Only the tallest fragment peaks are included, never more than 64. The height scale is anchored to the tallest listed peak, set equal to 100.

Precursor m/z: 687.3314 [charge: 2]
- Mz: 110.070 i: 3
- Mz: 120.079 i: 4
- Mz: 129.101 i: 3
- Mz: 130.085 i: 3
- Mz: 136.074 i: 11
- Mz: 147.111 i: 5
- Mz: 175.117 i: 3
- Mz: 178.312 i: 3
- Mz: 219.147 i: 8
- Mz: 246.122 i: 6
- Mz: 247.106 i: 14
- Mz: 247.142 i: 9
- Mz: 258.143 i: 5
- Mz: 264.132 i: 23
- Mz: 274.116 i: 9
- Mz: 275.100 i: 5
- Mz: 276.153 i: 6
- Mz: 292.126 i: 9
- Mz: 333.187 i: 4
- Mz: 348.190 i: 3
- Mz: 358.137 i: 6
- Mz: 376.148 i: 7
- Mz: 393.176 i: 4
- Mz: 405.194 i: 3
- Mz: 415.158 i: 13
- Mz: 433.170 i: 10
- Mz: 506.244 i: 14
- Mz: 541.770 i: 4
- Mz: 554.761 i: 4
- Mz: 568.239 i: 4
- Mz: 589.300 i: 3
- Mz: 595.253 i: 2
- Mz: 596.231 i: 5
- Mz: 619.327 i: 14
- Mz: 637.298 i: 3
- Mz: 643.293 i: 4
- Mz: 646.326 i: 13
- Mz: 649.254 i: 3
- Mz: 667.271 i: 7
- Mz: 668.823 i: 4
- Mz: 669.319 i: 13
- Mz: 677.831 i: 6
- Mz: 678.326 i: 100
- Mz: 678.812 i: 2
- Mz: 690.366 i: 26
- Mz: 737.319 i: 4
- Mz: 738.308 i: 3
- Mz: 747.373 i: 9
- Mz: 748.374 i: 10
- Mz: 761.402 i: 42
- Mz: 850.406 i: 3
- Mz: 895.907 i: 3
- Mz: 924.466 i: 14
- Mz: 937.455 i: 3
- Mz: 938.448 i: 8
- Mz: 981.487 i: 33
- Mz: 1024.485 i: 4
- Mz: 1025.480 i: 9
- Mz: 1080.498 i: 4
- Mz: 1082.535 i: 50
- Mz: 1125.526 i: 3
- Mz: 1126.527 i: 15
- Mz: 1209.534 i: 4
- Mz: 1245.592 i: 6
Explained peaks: y1 +K = 147.111; y2 +E = 276.153; y3 +E = 405.194; y4 +T = 506.244; y5 +L = 619.327; y6 +A = 690.366; y7 +A = 761.402; y8 +Y = 924.466; y9 +G = 981.487; y10 +T = 1082.535; y10^2 = 541.770; y11 +Y = 1245.592; b2 +QY = 292.126; b3 +T = 393.176; y1-18 = 129.101; y1-17 = 130.085; y2-18 = 258.143; b2-18 = 274.116; b2-17 = 275.100; b3-17 = 376.148; b4-17 = 433.170; b5-18 = 595.253; b5-17 = 596.231; b6-17 = 667.271; b7-18 = 737.319; b7-17 = 738.308; b8-18 = 850.406; b10-18 = 1080.498; b11-18 = 1209.534; a2 = 264.132; p-18^2 = 678.326; p-17^2 = 678.812; immonium Y = 136.074
Peptide candidates:
1) QYTGYAALTEEK, confident
Calculated monoisotopic mass: 1372.6511 Da
Error: -2.0 ppm
Bond coverage: 11 of 11
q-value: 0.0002
From protein: RHTO0S02e11958g1_1 (RHTO0S_02e11958g, A0A061APA0)
Measured neutral mass: 1372.648 Da
Peptide ends: one end was not made by the enzyme
Order not fixed by the main ion series: none

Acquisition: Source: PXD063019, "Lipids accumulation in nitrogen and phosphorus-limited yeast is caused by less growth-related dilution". The study covers Yarrowia lipolytica and Rhodotorula toruloides. Experimental condition: strain: IFO0880; material: cells; method: label-free data-dependent acquisition, Orbitrap Fusion Lumos. Digestion was done with trypsin. The fragmentation method was HCD.